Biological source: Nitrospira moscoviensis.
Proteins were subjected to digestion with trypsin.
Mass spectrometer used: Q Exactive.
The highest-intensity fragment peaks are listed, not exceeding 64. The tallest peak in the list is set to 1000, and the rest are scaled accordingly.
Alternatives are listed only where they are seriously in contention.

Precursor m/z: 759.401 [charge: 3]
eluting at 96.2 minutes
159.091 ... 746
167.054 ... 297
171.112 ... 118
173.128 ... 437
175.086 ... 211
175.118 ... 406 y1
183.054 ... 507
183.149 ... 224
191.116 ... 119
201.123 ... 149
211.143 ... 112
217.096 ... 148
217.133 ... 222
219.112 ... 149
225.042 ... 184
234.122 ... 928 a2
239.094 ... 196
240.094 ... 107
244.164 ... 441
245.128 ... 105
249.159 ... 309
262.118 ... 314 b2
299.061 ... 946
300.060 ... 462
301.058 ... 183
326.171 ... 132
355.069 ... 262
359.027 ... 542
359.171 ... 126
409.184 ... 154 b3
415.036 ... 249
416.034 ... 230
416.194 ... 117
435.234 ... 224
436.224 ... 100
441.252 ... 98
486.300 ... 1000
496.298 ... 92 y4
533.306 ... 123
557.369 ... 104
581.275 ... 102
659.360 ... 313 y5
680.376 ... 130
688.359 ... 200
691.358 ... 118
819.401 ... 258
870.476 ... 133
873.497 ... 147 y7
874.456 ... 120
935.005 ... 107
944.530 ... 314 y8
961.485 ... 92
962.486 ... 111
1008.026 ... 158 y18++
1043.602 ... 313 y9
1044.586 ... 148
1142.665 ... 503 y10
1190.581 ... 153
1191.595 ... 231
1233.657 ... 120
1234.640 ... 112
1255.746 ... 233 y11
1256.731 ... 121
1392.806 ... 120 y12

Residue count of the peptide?
The peptide is 20 residues long.

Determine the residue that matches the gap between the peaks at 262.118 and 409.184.
The residue mass of phenylalanine (F) is 147.068, which matches the gap of 147.066.

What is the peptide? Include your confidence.
1. NFFETSSAHIVVATLYALHR: 90%

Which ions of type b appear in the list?
b2 and b3.